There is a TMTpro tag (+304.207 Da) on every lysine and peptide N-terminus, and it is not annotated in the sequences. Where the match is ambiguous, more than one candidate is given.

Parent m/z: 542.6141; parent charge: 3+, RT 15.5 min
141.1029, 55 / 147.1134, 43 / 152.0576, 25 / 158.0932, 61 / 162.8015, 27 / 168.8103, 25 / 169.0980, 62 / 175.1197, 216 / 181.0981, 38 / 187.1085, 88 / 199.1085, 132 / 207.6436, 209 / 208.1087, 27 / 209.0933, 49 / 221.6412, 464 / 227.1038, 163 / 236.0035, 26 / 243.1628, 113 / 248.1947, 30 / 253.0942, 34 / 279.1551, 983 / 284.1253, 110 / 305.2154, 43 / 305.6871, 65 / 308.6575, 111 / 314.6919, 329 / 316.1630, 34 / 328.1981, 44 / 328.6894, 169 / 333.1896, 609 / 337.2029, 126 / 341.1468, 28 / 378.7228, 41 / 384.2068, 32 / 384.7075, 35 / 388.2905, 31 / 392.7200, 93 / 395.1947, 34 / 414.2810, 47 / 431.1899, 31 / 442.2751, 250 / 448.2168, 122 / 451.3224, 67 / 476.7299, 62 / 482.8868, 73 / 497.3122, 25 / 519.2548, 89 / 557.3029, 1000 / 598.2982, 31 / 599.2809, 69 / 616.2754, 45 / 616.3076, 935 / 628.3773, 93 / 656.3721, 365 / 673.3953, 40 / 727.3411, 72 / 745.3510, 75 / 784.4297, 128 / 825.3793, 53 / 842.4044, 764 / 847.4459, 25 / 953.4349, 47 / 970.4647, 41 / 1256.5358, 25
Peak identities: [(175.12, "y1 +R"), (333.19, "y3 +GT"), (448.22, "y4 +D"), (519.25, "y5 +A"), (616.31, "y6 +P"), (308.66, "y6 2+"), (745.35, "y7 +E"), (842.40, "y8 +P"), (970.46, "y9 +Q"), (442.28, "b1 +H"), (221.64, "b1 2+"), (557.30, "b2 +D"), (279.16, "b2 2+"), (656.37, "b3 +V"), (328.69, "b3 2+"), (784.43, "b4 +Q"), (392.72, "b4 2+"), (158.09, "y1-NH3"), (316.16, "y3-NH3"), (431.19, "y4-NH3"), (598.30, "y6-H2O"), (599.28, "y6-NH3"), (727.34, "y7-H2O"), (825.38, "y8-NH3"), (953.43, "y9-NH3"), (476.73, "y9-H2O 2+"), (384.21, "b4-NH3 2+"), (414.28, "a1"), (628.38, "a3"), (141.10, "internal-PA-CO"), (169.10, "internal-PA"), (199.11, "internal-PE-CO"), (209.09, "internal-PE-H2O"), (227.10, "internal-PE"), (284.13, "internal-PAD"), (341.15, "internal-PADG"), (395.19, "internal-PEPA"), (305.22, "tag ion")]
Hits: {"HDVQPEPADGTR": "99%"}
Mods: only the fixed ones | Calculated mass: 1624.8130 Da | Explained intensity: 82% | Backbone bonds with an ion: 10 of 11 | Precursor neutral mass: 1624.820 Da | Order not shown by the fragments: G10-T11

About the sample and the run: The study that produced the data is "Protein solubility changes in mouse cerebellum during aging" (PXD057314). Sample: Mus musculus. Conditions of this sample: run type: fraction series; material: cerebellum; fraction: 20. Cleaved with trypsin. The peptide ions were fragmented by HCD; the mass spectrometer was Orbitrap Exploris 480.